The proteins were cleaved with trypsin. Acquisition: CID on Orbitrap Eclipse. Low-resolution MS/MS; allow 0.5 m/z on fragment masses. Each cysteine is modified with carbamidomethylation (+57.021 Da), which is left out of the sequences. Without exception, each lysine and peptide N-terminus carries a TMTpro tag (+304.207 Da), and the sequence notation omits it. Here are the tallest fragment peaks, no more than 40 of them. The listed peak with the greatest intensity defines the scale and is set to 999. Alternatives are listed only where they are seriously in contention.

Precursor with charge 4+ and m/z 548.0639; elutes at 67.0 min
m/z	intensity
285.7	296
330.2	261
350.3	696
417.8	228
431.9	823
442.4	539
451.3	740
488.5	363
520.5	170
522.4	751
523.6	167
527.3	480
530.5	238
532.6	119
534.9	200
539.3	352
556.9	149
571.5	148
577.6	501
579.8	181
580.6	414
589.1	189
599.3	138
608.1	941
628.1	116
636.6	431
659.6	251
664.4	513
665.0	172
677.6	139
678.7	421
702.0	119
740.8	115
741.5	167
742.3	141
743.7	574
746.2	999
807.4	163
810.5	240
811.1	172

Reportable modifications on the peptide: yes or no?
No modification to report.

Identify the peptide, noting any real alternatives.
HQEYLNSILQHAK (0.99)

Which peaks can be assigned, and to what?
y10^2 (746.2) | y8^2 (608.1) | b4^2 (431.9) | y2 (522.4) | y1 (451.3) | b3^2 (350.3) | b1 (442.4) | y9^2 (664.4) | b5^2 (488.5) | b2^2 (285.7) | y3^2 (330.2) | y3 (659.6) | y11^2 (810.5) | b7^2 (589.1) | b11^3 (556.9) | b9^2 (702.0)

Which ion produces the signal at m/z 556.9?
The peak at m/z 556.9 is assigned to b11^3, which represents the first 11 residues (HQEYLNSILQH), charge 3+.

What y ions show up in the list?
y1, y2, y3, y8, y9, y10 and y11.

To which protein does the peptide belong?
SWI/SNF-related matrix-associated actin-dependent regulator of chromatin subfamily A member 2 (Smarca2, Q6DIC0), residues 453 to 465; the same sequence is also encoded elsewhere (other genes: 1).

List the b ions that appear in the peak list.
b1, b2, b3, b4, b5, b7, b9 and b11.